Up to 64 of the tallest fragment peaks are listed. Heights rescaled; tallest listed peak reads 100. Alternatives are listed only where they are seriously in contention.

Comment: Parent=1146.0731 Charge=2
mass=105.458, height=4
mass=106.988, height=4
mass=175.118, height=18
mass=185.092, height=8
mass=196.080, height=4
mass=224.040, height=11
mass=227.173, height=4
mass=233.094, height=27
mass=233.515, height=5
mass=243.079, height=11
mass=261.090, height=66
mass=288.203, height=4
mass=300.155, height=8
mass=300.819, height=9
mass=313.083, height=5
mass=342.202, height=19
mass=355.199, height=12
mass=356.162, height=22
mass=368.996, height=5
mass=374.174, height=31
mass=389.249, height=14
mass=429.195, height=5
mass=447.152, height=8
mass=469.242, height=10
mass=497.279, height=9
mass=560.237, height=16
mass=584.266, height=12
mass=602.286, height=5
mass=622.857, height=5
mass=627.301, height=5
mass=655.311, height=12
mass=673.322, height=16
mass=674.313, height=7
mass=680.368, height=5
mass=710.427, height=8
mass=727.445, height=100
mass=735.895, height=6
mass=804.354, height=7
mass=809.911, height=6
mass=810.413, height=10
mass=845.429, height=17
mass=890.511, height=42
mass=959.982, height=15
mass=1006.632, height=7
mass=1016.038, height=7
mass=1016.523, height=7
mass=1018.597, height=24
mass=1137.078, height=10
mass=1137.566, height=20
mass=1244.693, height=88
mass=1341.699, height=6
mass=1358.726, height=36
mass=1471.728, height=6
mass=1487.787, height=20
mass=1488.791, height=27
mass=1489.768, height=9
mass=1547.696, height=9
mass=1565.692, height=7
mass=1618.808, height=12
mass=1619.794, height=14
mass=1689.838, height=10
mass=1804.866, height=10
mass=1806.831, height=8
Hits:
#1 EMLLDAMENPEKYPQLTIR (99%)
PTMs: none | Formula: C100H163N25O32S2 | Share of listed intensity explained: 82% | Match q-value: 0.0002 | Measured neutral mass: 2290.132 Da | Stretches of unproven order: E1-M2, P10-E11, P14-L16
Fragment matches: y1 (175.118), LL internal (227.173), a2 (233.094), b2-H2O (243.079), b2 (261.090), y2 (288.203), LDA internal (300.155), LLD internal (342.202), PEK internal (355.199), b3-H2O (356.162), b3 (374.174), y3 (389.249), DAME internal (447.152), b4-H2O (469.242), b5-H2O (584.266), b5 (602.286), y10²⁺ (622.857), b6-H2O (655.311), b6 (673.322), y6-NH3 (710.427), y6 (727.445), y12-NH3²⁺ (735.895), b7 (804.354), y13²⁺ (809.911), y13²⁺ iso1 (810.413), y14²⁺ (845.429), y7 (890.511), y17²⁺ (1016.038), y8 (1018.597), precursor-H2O²⁺ (1137.078), precursor-NH3²⁺ (1137.566), y10 (1244.693), y11-NH3 (1341.699), y11 (1358.726), y12 (1487.787), y12 iso1 (1488.791), b13-NH3 (1547.696), y13 (1618.808), y14 (1689.838), y15 (1804.866)

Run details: The enzyme used for digestion was trypsin. Acquisition was done on Q Exactive HF.